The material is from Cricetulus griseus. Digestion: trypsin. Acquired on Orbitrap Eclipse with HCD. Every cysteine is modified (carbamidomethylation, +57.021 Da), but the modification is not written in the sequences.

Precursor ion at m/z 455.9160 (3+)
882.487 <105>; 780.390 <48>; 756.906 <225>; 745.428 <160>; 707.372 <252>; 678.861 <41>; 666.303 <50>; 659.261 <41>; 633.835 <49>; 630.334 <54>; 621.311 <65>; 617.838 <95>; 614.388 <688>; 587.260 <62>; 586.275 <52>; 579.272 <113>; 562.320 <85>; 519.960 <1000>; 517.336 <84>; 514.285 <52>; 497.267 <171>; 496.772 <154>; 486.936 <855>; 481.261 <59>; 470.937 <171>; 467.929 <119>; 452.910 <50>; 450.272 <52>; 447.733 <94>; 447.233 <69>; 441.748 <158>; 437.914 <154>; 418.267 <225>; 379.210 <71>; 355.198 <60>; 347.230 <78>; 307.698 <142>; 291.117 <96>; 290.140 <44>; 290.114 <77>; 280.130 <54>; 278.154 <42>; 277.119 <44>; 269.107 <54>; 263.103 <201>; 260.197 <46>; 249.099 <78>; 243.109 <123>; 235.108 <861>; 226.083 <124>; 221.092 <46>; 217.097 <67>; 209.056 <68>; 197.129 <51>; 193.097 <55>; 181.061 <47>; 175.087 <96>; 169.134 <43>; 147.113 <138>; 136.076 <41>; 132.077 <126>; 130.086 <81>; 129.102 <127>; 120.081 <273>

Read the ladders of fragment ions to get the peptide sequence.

In neutral form, the 3+ precursor at m/z 455.9160 has a mass of 1364.726 Da.

Here is the y series, read from the C-terminus and starting from water plus a proton (19.018):
y1 147.113: +128.095 = K
y2 260.197: +113.084 = L/I
y3 347.230: +87.033 = S
y4 418.267: +71.037 = A
y5 517.336: +99.069 = V
y6 614.388: +97.052 = P
y7 745.428: +131.040 = M
y8 882.487: +137.059 = H
Remainder from the last y ion to MH+: 483.25 = an open gap

b series from the N-terminal end, starting value H+ (1.007):
b2 243.109: +242.102 = a gap (could be N + Q, in either order)
b ion 621.311: +378.202 = an open gap

Between the cleavages of b 243.109 and y 882.487, by the precursor mass: 241.14 = a gap (could be L/I + Q, in either order)

Combined: [242.102][241.14]HMPVASLK. These steps give only the mass of each gap. L is written for L/I.

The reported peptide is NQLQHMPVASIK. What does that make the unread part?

NQ weighs 242.102, for the gap of 242.102.
LQ weighs 241.143, for the gap of 241.14.
Its calculated mass is 1364.723 Da, and the precursor gives 1364.726.

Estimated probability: 99%
Ion assignments:
- y6, 614.388
- y4, 418.267
- y9-NH3++, 497.267
- y7, 745.428
- y8++, 441.748
- y9-H2O++, 496.772
- y6++, 307.698
- y1, 147.113
- y1-H2O, 129.102
- b2-NH3, 226.083
- b2, 243.109
- y8, 882.487
- y11-NH3++, 617.838
- y10++, 562.320
- y5, 517.336
- y1-NH3, 130.086
- y3, 347.230
- int LQH, 379.210
- b5, 621.311
- int PVAS, 355.198
- y2, 260.197